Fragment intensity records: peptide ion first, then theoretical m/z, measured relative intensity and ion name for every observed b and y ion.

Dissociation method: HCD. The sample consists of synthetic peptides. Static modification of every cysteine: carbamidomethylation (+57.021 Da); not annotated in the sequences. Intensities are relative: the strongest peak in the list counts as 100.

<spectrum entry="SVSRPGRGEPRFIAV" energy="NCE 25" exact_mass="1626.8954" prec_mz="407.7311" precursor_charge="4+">
<mz>118.0863 187.1077 189.1234 215.6241 393.8829 400.2279 442.9057 452.2616 463.7438 480.6004 481.2723 504.2794 514.2950 599.8382 702.4297 720.3969</mz>
<int>6 3 12 1 2 1 4 1 2 21 100 44 17 2 1 1</int>
<annotation>"y_1" "b_2" "y_2" "b_4 2+" "b_11 3+" "y_11 3+" "b_12 3+" "y_12 3+" "b_9 2+" "b_13 3+" "y_13 3+" "b_14 3+" "y_14 3+" "y_11 2+" "y_6" "b_13 2+"</annotation>
</spectrum>

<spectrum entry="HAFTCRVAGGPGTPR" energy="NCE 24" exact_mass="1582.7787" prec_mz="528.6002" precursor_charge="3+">
<mz>175.1190 209.1033 264.1505 272.1717 356.1717 387.1792 436.7134 472.2320 527.2936 564.2905 614.8144 641.3365 656.8144 688.3486 712.3737 723.8672 811.4421 1000.4781</mz>
<int>1 36 1 1 3 1 2 3 2 2 16 2 4 100 2 58 1 1</int>
<annotation>"y_1" "b_2" "y_5 2+" "y_2" "b_3" "b_6 2+" "b_7 2+" "b_8 2+" "y_5" "y_11 2+" "y_12 2+" "y_7" "b_13 2+" "y_13 2+" "y_8" "y_14 2+" "y_9" "b_9"</annotation>
</spectrum>

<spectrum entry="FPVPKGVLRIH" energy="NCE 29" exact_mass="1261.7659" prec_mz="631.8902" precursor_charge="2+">
<mz>156.0768 245.1284 269.1608 344.1969 411.7690 425.2619 441.2496 460.2954 497.8135 509.8297 538.3460 554.3555 558.3560 569.3446 626.3661 637.4144 694.4359 725.4344 822.5308 838.5186 919.5836 994.6196 1018.6520 1107.7037 1115.7048</mz>
<int>10 53 1 26 5 1 2 74 2 15 4 3 17 2 1 2 22 1 8 1 100 1 13 2 1</int>
<annotation>"y_1" "b_2" "y_2" "b_3" "y_7 2+" "y_3" "b_4" "y_8 2+" "b_9 2+" "y_9 2+" "y_4" "b_10 2+" "y_10 2+" "b_5" "b_6" "y_5" "y_6" "b_7" "y_7" "b_8" "y_8" "b_9" "y_9" "b_10" "y_10"</annotation>
</spectrum>

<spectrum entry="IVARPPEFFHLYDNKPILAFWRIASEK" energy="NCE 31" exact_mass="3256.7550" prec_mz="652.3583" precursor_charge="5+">
<mz>147.1128 213.1598 276.1554 284.1969 363.1874 440.2980 455.7609 477.6100 518.7823 547.3086 554.3009 558.3226 597.8246 610.8430 642.3405 651.0194 654.3666 667.3850 680.0352 688.7141 715.9114 734.4004 735.8983 763.4461 783.4232 793.4117 850.4332 889.4890 894.4938 910.5145 914.4807 976.0255 1036.5575 1057.5829 1107.5946 1220.6786</mz>
<int>20 20 3 6 8 4 3 34 3 3 17 12 31 44 10 6 16 23 4 7 100 12 6 13 10 28 22 6 7 8 16 9 9 13 9 8</int>
<annotation>"y_1" "b_2" "y_2" "b_3" "y_3" "b_4" "b_8 2+" "y_12 3+" "y_8 2+" "y_5" "y_9 2+" "y_14 3+" "b_10 2+" "y_10 2+" "b_16 3+" "y_16 3+" "b_11 2+" "y_11 2+" "b_17 3+" "y_17 3+" "y_12 2+" "y_18 3+" "b_12 2+" "b_7" "y_19 3+" "b_13 2+" "b_14 2+" "y_7" "y_15 2+" "b_8" "b_15 2+" "y_16 2+" "y_8" "b_9" "y_9" "y_10"</annotation>
</spectrum>

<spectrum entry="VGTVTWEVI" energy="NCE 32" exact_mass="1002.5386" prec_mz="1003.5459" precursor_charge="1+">
<mz>231.1703 258.1448 458.2609 644.3402 773.3828</mz>
<int>57 93 100 57 82</int>
<annotation>"y_2" "b_3" "b_5" "b_6" "b_7"</annotation>
</spectrum>

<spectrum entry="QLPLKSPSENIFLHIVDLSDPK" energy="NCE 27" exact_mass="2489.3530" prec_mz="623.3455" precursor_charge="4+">
<mz>147.1128 242.1499 244.1656 490.7742 512.2771 559.3086 608.6561 642.3533 674.3356 680.3651 698.8954 718.0598 734.4139 750.4107 755.9169 773.4039 851.4985 886.4880 912.4805 955.9965 1020.0440 1023.5469</mz>
<int>6 23 100 3 4 8 5 14 4 9 6 3 3 92 9 10 3 9 14 11 8 5</int>
<annotation>"y_1" "b_2" "y_2" "b_9 2+" "y_9 2+" "y_5" "y_16 3+" "y_11 2+" "y_6" "y_18 3+" "y_12 2+" "y_19 3+" "b_13 2+" "y_20 3+" "y_13 2+" "y_7" "b_8" "y_8" "y_16 2+" "y_17 2+" "y_18 2+" "y_9"</annotation>
</spectrum>

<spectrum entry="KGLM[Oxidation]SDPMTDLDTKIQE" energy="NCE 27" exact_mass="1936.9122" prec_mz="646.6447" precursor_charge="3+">
<mz>148.0604 276.1190 373.1811 489.2252 546.7386 618.3457 648.3021 733.3727 745.3549 831.9075 895.9368 905.4159 961.4836 977.4431 1062.5314 1092.4700</mz>
<int>100 15 16 10 5 15 31 34 14 13 12 12 17 10 11 17</int>
<annotation>"y_1" "y_2" "b_7 2+" "b_9 2+" "b_10 2+" "y_5" "b_6" "y_6" "b_7" "b_15 2+" "b_16 2+" "y_16 2+" "y_8" "b_9" "y_9" "b_10"</annotation>
</spectrum>

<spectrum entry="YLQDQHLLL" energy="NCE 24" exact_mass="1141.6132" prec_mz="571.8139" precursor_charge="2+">
<mz>132.1019 245.1860 277.1547 358.2700 393.1825 405.2133 433.7402 449.7245 490.2822 495.3289 506.2665 520.2402 623.3875 648.2988 738.4145 785.3577 866.4730 898.4418 979.5571 1011.5258</mz>
<int>11 17 57 2 5 14 24 41 16 8 55 7 7 2 34 11 100 37 15 17</int>
<annotation>"y_1" "y_2" "b_2" "y_3" "b_6 2+" "b_3" "y_7 2+" "b_7 2+" "y_8 2+" "y_4" "b_8 2+" "b_4" "y_5" "b_5" "y_6" "b_6" "y_7" "b_7" "y_8" "b_8"</annotation>
</spectrum>

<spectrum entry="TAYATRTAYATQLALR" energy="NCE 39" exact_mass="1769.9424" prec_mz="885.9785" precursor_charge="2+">
<mz>173.0921 175.1190 288.2030 336.1554 359.2401 407.1925 472.3242 500.2484 600.3828 650.3200 664.3413 701.4304 718.4044 765.3890 772.4676 799.9361 835.4547 836.4261 935.5309 999.4894 1006.5680 1070.5265 1107.6157 1171.5742 1299.6328 1412.7168 1483.7540 1596.8380</mz>
<int>45 100 13 56 15 16 7 8 9 6 18 15 5 7 32 7 14 19 41 21 46 31 67 24 32 4 11 5</int>
<annotation>"b_2" "y_1" "y_2" "b_3" "y_3" "b_4" "y_4" "b_9 2+" "y_5" "b_12 2+" "b_6" "y_6" "y_13 2+" "b_7" "y_7" "y_14 2+" "y_15 2+" "b_8" "y_8" "b_9" "y_9" "b_10" "y_10" "b_11" "b_12" "b_13" "b_14" "b_15"</annotation>
</spectrum>

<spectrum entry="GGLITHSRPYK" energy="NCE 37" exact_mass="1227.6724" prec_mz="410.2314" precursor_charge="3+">
<mz>115.0502 147.1128 228.1343 310.1761 394.2141 407.2289 444.7379 501.2800 563.3300 650.3621 787.4210 888.4686</mz>
<int>13 21 12 7 82 13 46 13 14 100 37 31</int>
<annotation>"b_2" "y_1" "b_3" "y_2" "y_6 2+" "y_3" "y_7 2+" "y_8 2+" "y_4" "y_5" "y_6" "y_7"</annotation>
</spectrum>

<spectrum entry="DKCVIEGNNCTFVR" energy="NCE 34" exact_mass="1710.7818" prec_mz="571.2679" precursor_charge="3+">
<mz>175.1190 211.1315 244.1292 261.6554 274.1874 308.6598 341.6707 398.6922 404.1598 421.2558 458.7133 484.2244 503.2282 515.7347 522.3035 595.7501 616.3123 682.3341 745.3549 796.3770 802.3763 910.4200 916.4193 967.4414 1030.4623 1096.4840 1209.5681</mz>
<int>82 2 19 2 40 2 7 3 26 82 1 2 64 3 100 1 25 47 7 23 4 4 4 12 2 4 1</int>
<annotation>"y_1" "y_3 2+" "b_2" "y_4 2+" "y_2" "b_5 2+" "y_5 2+" "y_6 2+" "b_3" "y_3" "b_8 2+" "y_8 2+" "b_4" "b_9 2+" "y_4" "b_10 2+" "b_5" "y_5" "b_6" "y_6" "b_7" "y_7" "b_8" "y_8" "b_9" "y_9" "y_10"</annotation>
</spectrum>

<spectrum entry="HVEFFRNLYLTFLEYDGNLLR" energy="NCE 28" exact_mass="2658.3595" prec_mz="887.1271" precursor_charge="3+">
<mz>175.1190 237.1346 522.2747 572.3515 603.8063 660.3484 687.3784 710.8723 784.4064 840.9485 850.4418 905.4698 979.4843 1044.5149 1092.5684 1147.6021 1212.1233 1239.6368 1261.6576</mz>
<int>30 63 29 42 54 58 34 99 55 33 87 31 100 17 65 18 70 30 41</int>
<annotation>"y_1" "b_2" "b_8 2+" "y_5" "b_9 2+" "b_10 2+" "y_6" "b_11 2+" "b_12 2+" "b_13 2+" "y_7" "b_14 2+" "y_8" "b_16 2+" "y_9" "y_18 2+" "y_19 2+" "y_10" "y_20 2+"</annotation>
</spectrum>

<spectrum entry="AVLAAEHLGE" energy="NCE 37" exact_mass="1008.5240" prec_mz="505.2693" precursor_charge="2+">
<mz>148.0604 171.1128 205.0819 284.1969 318.1660 328.1559 355.2340 426.2711 455.2249 555.3137 584.2675 655.3046 692.3726 726.3417 839.4258</mz>
<int>7 100 6 24 5 1 4 1 50 1 10 32 7 43 20</int>
<annotation>"y_1" "b_2" "y_2" "b_3" "y_3" "y_6 2+" "b_4" "b_5" "y_4" "b_6" "y_5" "y_6" "b_7" "y_7" "y_8"</annotation>
</spectrum>